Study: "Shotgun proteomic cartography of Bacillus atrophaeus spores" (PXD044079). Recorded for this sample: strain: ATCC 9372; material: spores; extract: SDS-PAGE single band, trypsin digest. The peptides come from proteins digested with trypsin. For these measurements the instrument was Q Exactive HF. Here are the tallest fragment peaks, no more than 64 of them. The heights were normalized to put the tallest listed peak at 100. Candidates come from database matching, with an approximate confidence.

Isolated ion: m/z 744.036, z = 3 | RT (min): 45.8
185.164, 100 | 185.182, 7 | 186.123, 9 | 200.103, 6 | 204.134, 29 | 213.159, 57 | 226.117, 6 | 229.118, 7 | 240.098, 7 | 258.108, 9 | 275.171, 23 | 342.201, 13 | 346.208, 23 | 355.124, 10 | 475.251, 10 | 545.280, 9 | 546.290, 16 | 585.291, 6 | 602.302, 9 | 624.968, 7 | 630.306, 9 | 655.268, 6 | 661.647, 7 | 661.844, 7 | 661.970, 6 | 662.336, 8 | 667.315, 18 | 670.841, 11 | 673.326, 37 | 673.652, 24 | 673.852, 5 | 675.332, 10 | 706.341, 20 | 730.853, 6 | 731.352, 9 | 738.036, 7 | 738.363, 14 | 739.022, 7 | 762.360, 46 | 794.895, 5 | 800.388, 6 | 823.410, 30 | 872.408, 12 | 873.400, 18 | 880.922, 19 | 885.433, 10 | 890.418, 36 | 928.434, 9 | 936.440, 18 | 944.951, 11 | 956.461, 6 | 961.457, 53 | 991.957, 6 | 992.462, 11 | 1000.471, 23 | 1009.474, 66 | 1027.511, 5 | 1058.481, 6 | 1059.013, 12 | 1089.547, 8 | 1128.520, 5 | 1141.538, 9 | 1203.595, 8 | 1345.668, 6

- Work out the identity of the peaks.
  204.134 y2 +GK, 275.171 y3 +A, 346.208 y4 +A, 475.251 y5 +E, 546.290 y6 +A, 675.332 y7 +E, 762.360 y8 +S, 890.418 y9 +Q, 961.457 y10 +A, 1089.547 y11 +K, 545.280 y11(2+), 1203.595 y12 +N, 602.302 y12(2+), 1345.668 y14 +AA, 730.853 y15(2+) +D, 794.895 y16(2+) +K, 823.410 y17(2+) +G, 880.922 y18(2+) +D, 944.951 y19(2+) +Q, 630.306 y19(3+), 1009.474 y20(2+) +E, 1059.013 y21(2+) +V, 706.341 y21(3+), 213.159 b2 +IV, 342.201 b3 +E, 585.291 b5 +QD, 885.433 b8 +GKD, 956.461 b9 +A, 1027.511 b10 +A, 1141.538 b11 +N, 670.841 b13(2+) +KA, 186.123 y2-18, 872.408 y9-18, 873.400 y9-17, 936.440 y19-17(2+), 1000.471 y20-18(2+), 661.844 b13-18(2+), 662.336 b13-17(2+), 185.164 a2, 738.036 precursor-18(3+), 738.363 precursor-17(3+), 200.103 internal AQ, 229.118 internal VE, 240.098 internal EQ-18, 258.108 internal EQ, 731.352 y15(2+) M+1

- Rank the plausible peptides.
  IVEQDGKDAANKAQSEAEAAGK
Probability: 99%